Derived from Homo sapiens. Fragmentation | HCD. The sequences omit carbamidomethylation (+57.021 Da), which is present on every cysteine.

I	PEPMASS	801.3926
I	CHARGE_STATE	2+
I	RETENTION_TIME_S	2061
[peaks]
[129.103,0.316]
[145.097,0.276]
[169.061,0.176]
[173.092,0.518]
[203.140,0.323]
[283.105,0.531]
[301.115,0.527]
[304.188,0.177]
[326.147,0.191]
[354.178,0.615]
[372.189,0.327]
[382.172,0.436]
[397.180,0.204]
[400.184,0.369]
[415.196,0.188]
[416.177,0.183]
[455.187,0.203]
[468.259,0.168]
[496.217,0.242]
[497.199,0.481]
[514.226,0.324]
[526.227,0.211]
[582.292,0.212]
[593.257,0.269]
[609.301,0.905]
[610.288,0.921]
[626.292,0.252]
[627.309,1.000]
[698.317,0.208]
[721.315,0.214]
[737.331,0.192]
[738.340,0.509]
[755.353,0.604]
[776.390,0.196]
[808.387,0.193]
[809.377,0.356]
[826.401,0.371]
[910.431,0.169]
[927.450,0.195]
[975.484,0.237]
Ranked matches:
#1 EGNVNIQATQGGQ[Deamidated]TAL (65%)
#2 EGNVNIQATQ[Deamidated]GGQTAL (30%)
The doubt is over which residue is modified.
Protein's organism: Homo sapiens
Measured neutral mass: 1600.771 Da
Peaks accounted for (first sequence): int AT-CO 145.097, b2-H2O 169.061, int AT 173.092, y2 203.140, b3-H2O 283.105, b3 301.115, y3 304.188, a4 372.189, b4-H2O 382.172, b4 400.184, b5-H2O 496.217, b5-NH3 497.199, b5 514.226, b6-H2O 609.301, b6-NH3 610.288, b6 627.309, b7-NH3 738.340, y8 776.390, b8-H2O 808.387, b8-NH3 809.377, b8 826.401, b9-NH3 910.431, b9 927.450, y10 975.484